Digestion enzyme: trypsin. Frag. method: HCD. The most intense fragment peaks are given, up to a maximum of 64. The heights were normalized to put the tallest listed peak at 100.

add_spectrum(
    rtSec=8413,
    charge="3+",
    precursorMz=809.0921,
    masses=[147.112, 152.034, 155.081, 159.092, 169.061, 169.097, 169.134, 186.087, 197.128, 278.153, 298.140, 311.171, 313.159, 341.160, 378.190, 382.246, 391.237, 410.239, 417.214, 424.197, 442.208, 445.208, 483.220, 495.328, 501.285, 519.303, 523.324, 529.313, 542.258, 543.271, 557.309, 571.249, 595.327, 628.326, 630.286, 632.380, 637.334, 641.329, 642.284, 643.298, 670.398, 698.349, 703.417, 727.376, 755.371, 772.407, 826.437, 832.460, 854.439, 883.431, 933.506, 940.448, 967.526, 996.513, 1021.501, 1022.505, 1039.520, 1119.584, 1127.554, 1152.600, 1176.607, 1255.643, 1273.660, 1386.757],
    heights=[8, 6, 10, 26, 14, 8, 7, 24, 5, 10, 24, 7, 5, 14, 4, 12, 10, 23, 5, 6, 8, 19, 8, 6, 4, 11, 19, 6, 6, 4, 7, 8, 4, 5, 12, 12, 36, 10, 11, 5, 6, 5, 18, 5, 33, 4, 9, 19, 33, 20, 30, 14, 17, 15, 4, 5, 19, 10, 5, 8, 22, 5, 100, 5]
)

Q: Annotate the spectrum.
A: 147.112 -> y1+; 278.153 -> y2+; 391.237 -> y3+; 632.380 -> y5+; 703.417 -> y6+; 832.460 -> y7+; 933.506 -> y8+; 1119.584 -> y9+; 1176.607 -> y10+; 1273.660 -> y11+; 637.334 -> y11++; 186.087 -> b2+; 483.220 -> b5+; 630.286 -> b6+; 883.431 -> b9+; 940.448 -> b10+; 1039.520 -> b11+; 1152.600 -> b12+; 501.285 -> y4-H2O+; 1255.643 -> y11-H2O+; 628.326 -> y11-H2O++; 169.061 -> b2-NH3+; 1021.501 -> b11-H2O+; 155.081 -> int PG; 169.097 -> int PA; 169.134 -> int PV-CO; 197.128 -> int PV; 298.140 -> int PAE; 311.171 -> int PVGG; 341.160 -> int PGW; 410.239 -> int PVGGV; 442.208 -> int PGWT; 445.208 -> int PAEF; 523.324 -> int PVGGVI; 542.258 -> int PAEFP; 571.249 -> int PGWTE; 641.329 -> int PAEFPV; 642.284 -> int PGWTEA; 159.092 -> immonium W; 1022.505 -> b11-H2O+ isotope

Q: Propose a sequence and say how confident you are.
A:
  GQPAEFPVGGVIPGWTEALQLMK - secure, 99%

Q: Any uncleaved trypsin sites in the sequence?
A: No missed cleavages.

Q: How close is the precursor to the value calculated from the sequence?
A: From the calculated m/z, 809.0910, an error of +1.4 ppm follows.